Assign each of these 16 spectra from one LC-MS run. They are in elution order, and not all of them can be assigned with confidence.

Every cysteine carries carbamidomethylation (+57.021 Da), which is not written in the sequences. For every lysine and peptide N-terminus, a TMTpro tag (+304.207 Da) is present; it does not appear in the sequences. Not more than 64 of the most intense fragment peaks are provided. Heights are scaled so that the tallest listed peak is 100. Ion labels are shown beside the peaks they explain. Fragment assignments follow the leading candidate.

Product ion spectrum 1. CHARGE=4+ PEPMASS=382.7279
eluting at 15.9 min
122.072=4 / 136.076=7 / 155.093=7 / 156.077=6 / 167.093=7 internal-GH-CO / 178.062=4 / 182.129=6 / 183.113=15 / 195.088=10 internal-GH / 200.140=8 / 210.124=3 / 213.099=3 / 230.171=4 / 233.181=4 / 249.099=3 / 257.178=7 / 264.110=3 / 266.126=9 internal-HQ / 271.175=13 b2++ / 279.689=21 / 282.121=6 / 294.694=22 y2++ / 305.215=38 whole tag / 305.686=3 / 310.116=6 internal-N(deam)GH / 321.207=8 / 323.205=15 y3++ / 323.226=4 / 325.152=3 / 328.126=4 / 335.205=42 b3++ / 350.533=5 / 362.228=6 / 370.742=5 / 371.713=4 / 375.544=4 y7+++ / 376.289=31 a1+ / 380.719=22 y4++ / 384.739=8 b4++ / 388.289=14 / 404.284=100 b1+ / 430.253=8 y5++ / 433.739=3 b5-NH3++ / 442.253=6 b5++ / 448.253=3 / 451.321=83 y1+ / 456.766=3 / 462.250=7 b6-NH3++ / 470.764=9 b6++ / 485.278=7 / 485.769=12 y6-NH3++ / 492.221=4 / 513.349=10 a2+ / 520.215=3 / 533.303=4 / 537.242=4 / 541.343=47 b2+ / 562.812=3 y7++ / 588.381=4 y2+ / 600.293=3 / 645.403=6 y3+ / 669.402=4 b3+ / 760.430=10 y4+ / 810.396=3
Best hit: VHQVN(deam)GHK [0.99]
Elemental formula: C55[13C]14H112N16[15N]4O18

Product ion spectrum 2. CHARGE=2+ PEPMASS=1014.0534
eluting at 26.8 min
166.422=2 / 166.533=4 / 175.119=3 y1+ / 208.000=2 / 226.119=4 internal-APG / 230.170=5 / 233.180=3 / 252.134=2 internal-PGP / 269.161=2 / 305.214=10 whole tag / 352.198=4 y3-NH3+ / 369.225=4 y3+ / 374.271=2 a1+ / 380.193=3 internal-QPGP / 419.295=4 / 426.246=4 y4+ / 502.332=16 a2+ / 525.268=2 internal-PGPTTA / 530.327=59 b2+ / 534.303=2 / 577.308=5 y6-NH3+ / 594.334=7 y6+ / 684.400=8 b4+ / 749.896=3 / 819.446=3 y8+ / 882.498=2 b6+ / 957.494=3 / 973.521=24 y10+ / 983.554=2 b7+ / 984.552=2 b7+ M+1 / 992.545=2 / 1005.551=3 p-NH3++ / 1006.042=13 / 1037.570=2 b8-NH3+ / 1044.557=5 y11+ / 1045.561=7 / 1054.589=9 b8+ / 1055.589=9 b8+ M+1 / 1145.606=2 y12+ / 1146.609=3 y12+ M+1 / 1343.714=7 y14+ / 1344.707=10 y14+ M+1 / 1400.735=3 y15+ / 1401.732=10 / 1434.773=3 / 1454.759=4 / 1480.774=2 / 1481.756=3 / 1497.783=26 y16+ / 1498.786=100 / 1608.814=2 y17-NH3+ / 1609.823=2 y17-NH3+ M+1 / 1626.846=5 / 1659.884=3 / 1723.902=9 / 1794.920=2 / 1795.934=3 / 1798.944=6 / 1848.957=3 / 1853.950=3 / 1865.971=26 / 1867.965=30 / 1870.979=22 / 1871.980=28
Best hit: PQPGPTTAPGPQPAGPPR [0.99]
Elemental formula: C84[13C]7H144N24[15N]2O26

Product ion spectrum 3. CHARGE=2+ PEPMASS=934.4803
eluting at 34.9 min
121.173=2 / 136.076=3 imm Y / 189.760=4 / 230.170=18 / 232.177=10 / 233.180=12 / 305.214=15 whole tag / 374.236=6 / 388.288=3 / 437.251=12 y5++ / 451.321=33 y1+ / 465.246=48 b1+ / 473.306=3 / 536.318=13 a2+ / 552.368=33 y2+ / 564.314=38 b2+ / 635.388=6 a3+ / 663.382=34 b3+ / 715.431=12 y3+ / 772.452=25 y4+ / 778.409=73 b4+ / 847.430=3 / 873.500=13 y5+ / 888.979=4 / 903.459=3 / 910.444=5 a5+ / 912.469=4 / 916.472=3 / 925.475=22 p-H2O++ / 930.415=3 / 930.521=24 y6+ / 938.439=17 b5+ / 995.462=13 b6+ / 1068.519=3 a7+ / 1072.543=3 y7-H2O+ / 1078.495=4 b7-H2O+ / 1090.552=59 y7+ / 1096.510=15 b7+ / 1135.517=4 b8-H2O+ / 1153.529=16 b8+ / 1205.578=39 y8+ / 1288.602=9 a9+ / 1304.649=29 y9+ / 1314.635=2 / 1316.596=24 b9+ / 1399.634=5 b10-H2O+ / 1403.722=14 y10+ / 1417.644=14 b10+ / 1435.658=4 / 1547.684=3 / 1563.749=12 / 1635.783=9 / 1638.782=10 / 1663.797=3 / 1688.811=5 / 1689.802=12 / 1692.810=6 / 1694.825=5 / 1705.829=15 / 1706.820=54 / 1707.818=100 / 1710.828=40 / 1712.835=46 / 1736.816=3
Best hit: CVVDCGTGYTK [0.99]
Elemental formula: C67[13C]14H132N16[15N]4O25S2
Specificity: one end was not made by the enzyme

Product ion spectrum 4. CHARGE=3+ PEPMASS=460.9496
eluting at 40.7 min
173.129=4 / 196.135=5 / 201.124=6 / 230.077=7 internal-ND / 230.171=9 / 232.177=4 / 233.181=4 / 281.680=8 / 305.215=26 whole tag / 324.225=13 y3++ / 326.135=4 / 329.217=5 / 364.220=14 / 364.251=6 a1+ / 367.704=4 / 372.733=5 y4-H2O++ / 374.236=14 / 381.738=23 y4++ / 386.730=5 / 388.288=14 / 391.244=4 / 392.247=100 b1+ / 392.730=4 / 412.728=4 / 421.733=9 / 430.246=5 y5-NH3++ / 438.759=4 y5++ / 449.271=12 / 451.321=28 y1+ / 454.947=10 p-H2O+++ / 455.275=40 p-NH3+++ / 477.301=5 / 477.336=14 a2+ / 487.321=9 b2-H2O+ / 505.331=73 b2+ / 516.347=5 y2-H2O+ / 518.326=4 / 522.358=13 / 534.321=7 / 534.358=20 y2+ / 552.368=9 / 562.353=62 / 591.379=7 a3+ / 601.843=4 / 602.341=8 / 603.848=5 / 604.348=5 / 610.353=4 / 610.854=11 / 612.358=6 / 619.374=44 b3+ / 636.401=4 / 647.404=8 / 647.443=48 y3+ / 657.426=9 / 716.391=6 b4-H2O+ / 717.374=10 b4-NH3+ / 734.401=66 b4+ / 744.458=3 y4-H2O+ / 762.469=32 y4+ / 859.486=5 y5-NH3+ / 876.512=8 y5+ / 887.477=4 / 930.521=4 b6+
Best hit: SLNDIT(-h2o)K [0.90]
Elemental formula: C49[13C]14H107N11[15N]4O18

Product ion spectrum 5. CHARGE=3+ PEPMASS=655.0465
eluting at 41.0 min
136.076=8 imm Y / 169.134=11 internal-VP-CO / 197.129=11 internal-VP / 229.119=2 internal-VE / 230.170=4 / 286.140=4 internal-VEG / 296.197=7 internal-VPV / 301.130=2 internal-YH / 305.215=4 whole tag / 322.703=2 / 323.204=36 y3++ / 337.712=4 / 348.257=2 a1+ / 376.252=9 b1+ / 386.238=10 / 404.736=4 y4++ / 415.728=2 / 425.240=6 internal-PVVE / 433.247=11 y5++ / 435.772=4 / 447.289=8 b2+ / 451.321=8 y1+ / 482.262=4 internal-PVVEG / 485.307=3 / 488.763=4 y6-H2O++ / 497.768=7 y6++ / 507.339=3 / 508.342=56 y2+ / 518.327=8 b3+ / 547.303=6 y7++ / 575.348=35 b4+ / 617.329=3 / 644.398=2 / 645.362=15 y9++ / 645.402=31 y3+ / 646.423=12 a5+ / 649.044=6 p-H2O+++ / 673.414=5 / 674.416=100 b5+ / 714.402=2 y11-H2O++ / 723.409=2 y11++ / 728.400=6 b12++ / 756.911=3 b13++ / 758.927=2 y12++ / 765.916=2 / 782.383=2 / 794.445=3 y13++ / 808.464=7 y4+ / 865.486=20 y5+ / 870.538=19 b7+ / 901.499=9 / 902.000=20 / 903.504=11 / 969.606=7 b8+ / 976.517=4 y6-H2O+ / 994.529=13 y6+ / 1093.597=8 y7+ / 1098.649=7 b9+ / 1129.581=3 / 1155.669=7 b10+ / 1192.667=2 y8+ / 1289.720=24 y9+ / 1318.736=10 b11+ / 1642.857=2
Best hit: AAAGVPVVEGYHGK [0.99]
Elemental formula: C77[13C]14H145N19[15N]4O24
Specificity: one end was not made by the enzyme

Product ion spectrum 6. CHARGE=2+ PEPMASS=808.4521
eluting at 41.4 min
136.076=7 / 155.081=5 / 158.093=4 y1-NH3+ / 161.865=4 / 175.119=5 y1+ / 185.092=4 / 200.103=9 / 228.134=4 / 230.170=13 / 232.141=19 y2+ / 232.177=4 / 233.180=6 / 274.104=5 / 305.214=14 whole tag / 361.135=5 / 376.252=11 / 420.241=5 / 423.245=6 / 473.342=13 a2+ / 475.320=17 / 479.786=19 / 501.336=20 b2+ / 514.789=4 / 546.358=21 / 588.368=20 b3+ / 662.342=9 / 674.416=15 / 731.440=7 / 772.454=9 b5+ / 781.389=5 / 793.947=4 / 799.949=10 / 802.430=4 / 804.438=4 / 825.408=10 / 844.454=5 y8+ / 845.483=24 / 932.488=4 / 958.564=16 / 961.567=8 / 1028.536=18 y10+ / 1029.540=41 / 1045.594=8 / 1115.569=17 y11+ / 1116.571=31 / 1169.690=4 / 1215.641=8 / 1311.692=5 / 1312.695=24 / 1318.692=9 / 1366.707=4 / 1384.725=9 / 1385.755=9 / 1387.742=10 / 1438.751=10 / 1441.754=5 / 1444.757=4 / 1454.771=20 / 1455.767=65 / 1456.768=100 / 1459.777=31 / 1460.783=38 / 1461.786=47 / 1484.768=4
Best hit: PVSPSPSVLSEGR [0.75]

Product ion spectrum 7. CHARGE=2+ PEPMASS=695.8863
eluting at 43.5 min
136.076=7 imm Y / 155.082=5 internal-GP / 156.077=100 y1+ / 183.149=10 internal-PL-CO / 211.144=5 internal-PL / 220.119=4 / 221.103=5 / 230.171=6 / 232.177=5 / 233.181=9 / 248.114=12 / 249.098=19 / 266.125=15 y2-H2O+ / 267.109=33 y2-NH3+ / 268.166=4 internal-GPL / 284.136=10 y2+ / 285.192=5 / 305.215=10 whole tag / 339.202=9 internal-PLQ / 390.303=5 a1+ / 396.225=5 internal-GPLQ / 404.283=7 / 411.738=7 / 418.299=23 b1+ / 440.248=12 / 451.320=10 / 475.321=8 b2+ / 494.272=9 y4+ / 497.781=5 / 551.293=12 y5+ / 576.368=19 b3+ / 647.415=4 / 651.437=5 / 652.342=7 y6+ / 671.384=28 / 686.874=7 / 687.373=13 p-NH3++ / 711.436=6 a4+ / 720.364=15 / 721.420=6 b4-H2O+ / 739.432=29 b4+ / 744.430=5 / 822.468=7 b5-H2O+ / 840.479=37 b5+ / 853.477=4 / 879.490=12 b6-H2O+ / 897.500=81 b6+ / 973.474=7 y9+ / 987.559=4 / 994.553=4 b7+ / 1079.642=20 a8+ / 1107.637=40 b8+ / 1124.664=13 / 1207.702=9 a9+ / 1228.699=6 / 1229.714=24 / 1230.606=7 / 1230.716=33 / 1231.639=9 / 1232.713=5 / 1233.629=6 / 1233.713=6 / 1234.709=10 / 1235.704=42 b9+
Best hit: IGTYTGPLQH [0.99]
Elemental formula: C57[13C]7H100N14[15N]2O18
Specificity: one end was not made by the enzyme

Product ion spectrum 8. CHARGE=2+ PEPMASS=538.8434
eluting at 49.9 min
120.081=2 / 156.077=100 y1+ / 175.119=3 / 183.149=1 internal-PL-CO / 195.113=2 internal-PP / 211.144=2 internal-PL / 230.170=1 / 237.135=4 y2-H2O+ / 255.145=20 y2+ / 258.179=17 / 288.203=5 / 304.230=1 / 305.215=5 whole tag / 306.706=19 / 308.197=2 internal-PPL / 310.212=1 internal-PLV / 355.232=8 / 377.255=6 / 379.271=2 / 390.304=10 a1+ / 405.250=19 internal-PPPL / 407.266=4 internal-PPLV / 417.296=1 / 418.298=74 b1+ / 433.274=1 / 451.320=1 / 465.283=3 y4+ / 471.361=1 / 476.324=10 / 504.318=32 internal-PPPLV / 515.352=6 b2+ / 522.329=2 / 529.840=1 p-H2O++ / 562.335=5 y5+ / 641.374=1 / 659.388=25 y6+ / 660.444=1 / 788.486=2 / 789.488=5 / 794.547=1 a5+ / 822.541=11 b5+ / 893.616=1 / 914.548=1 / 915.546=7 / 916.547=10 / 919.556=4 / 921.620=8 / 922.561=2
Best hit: IPPPLVH [0.98]
Elemental formula: C46[13C]7H86N10[15N]2O11
Specificity: one end was not made by the enzyme

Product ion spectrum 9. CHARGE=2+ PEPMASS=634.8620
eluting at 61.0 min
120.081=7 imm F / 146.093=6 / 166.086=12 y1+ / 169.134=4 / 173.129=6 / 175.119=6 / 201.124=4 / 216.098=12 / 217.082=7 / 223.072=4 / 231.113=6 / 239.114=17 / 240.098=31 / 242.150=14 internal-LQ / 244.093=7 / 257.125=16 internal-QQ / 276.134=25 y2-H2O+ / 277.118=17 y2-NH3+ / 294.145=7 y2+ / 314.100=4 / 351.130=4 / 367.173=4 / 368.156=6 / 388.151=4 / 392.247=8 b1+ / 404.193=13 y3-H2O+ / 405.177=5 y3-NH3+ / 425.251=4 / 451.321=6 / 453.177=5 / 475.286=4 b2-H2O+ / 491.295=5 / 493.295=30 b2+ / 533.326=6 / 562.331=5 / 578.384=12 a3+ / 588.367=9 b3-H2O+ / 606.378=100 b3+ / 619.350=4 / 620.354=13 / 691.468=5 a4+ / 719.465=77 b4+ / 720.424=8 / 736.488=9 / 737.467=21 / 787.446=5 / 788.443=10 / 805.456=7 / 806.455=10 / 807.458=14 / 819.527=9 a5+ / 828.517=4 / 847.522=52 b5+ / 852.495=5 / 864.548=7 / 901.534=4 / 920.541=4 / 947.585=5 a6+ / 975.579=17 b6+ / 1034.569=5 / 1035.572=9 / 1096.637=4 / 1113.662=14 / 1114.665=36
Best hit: STILQQQF [0.99]
Elemental formula: C51[13C]7H94N12[15N]2O17
Specificity: one end was not made by the enzyme

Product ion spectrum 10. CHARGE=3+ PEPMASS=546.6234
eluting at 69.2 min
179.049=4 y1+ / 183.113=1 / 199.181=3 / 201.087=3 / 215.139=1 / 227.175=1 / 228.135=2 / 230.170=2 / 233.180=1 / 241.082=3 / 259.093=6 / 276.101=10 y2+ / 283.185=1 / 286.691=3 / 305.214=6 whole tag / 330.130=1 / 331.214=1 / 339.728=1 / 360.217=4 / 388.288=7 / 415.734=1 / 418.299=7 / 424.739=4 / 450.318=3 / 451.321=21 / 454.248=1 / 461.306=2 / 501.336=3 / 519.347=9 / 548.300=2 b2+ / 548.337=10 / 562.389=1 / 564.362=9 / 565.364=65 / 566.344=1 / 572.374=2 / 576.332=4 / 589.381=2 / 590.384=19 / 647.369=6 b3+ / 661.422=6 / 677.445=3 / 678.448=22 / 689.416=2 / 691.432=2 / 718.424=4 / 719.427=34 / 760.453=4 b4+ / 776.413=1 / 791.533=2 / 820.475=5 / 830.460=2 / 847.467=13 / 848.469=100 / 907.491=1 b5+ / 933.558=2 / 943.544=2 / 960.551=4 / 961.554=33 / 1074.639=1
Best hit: ENVIM(ox)TQILPC [0.75]

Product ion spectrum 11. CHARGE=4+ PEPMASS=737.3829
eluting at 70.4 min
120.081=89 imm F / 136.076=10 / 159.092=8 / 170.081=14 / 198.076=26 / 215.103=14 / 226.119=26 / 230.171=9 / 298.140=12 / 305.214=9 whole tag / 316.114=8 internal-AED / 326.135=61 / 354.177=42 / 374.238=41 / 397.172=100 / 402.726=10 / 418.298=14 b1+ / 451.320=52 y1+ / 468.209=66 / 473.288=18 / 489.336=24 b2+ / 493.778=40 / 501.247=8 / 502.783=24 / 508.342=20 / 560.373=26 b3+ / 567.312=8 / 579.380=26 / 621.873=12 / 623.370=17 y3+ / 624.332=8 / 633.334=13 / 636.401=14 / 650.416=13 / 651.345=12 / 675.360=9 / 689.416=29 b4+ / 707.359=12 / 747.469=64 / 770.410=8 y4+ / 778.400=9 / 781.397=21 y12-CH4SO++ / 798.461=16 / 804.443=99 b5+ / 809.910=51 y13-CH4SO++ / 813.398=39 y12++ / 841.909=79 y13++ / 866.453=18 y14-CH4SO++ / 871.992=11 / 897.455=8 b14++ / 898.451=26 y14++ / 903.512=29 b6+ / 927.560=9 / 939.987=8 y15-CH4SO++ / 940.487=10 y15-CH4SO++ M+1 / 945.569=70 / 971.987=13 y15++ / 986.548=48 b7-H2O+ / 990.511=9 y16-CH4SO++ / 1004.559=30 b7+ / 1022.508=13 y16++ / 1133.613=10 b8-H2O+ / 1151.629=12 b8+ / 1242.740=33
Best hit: LAAEDVTFIGPDTHAIQAM(ox)GDK + a sodium ion in place of a proton (+21.982 Da) (site open) [0.90]

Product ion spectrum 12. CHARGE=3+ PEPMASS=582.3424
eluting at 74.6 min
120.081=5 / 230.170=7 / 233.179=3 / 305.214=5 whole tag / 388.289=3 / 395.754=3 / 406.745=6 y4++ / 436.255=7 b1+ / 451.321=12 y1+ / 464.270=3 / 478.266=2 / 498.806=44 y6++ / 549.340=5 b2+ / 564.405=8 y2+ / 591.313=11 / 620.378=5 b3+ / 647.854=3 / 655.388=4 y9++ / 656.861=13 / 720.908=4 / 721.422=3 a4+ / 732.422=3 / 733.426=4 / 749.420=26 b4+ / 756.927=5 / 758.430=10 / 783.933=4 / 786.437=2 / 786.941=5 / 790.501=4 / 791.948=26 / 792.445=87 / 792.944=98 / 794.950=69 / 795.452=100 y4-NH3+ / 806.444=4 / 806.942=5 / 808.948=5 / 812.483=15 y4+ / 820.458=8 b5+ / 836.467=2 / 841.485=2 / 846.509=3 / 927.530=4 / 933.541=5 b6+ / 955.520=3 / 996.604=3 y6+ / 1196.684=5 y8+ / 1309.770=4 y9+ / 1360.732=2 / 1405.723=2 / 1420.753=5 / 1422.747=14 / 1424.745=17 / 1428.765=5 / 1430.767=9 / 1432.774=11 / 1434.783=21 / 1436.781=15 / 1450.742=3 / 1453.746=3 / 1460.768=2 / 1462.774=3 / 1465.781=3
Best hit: MIAEAIPELK and a sodium ion in place of a proton (+21.982 Da), position not fixed by the fragments [0.90]

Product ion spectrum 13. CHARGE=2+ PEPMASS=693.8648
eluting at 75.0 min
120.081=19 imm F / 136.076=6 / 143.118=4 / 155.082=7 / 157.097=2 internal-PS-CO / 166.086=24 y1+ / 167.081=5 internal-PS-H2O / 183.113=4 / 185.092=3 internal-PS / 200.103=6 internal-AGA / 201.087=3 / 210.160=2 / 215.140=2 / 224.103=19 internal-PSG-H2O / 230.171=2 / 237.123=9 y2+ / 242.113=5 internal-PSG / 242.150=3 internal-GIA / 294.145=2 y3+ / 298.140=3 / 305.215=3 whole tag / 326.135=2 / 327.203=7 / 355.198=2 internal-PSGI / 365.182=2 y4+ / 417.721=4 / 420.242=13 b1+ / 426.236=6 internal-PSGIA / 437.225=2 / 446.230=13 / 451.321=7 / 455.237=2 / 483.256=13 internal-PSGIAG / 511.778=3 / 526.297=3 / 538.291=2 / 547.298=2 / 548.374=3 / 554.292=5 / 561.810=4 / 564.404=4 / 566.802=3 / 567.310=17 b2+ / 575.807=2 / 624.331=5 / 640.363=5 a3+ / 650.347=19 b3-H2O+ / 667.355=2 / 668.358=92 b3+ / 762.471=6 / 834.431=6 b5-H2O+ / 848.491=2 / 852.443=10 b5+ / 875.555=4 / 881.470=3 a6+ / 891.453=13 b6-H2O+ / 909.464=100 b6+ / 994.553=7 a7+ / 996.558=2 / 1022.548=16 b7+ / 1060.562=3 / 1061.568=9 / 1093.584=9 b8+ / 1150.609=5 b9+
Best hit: DFTPSGIAGAF [0.99]
Elemental formula: C58[13C]7H96N12[15N]2O19
Specificity: one end was not made by the enzyme

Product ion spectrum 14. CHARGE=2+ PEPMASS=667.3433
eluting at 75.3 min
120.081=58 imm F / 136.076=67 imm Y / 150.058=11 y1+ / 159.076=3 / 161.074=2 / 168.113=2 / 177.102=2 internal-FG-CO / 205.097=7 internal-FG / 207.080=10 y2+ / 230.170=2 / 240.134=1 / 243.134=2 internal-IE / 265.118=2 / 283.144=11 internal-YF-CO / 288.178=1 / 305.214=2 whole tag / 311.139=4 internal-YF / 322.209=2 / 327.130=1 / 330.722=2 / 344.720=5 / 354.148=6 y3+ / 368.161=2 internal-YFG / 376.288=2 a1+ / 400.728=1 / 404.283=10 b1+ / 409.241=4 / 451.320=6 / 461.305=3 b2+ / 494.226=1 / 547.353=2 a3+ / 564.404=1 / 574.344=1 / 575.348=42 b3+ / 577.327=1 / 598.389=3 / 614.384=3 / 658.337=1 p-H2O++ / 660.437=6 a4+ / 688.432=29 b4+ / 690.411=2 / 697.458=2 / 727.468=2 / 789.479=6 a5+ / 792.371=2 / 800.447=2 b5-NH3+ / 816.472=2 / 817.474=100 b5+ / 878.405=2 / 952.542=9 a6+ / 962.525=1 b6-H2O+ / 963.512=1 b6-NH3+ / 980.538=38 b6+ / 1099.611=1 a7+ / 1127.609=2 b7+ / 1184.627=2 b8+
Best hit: VGNIEYFGM [0.99]
Elemental formula: C55[13C]7H93N11[15N]2O17S
Specificity: one end was not made by the enzyme

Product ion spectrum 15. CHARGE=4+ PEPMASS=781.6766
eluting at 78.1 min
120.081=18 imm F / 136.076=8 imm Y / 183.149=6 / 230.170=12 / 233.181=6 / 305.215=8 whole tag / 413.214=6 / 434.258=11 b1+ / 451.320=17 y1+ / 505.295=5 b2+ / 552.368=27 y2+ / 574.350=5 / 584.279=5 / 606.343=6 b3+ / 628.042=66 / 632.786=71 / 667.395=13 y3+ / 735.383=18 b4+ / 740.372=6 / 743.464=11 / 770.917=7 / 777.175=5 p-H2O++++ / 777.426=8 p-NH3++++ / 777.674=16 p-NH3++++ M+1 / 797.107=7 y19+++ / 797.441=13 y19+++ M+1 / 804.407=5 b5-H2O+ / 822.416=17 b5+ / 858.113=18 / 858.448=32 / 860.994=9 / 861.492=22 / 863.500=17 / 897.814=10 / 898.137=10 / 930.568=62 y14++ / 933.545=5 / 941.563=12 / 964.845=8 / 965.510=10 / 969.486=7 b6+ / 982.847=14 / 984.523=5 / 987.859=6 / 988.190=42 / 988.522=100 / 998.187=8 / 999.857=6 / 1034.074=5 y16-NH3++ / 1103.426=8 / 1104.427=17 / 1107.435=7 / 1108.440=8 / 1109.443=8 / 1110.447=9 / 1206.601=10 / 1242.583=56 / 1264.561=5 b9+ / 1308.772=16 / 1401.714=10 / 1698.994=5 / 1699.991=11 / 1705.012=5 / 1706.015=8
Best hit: EATESFASDPILYRPVAVALDTK with a sodium ion in place of a proton (+21.982 Da); the site is not settled [0.40]

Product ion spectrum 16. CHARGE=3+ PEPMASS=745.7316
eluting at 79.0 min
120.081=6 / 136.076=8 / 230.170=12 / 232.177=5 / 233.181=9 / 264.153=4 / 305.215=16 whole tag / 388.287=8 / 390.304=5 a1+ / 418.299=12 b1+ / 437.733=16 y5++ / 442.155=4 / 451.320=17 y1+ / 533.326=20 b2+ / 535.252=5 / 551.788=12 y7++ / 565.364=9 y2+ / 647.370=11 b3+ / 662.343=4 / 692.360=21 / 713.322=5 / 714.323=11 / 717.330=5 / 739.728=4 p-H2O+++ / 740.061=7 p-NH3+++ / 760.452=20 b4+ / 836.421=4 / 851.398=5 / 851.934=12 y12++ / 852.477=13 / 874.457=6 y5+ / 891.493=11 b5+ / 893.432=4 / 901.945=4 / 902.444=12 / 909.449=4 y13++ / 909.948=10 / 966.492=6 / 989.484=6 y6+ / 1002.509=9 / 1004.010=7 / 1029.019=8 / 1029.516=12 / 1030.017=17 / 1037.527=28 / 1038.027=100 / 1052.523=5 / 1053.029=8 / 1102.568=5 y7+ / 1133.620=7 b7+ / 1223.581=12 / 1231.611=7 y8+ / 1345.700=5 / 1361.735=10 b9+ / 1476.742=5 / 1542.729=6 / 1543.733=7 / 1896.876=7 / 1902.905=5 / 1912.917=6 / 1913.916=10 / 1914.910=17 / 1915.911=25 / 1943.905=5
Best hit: LDNLMLELDGTENK + a sodium ion in place of a proton (+21.982 Da) (site open) [0.90]

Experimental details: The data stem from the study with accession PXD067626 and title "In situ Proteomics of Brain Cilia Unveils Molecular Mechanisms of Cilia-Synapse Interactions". Origin (species): Mus musculus. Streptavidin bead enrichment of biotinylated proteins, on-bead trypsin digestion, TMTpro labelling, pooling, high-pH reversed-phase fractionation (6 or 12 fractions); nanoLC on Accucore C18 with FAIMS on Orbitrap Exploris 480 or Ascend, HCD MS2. Experimental condition: extract: streptavidin-enriched biotinylated proteins; fraction: fraction 6. Enzyme used for proteolysis: trypsin. Dissociation method: HCD.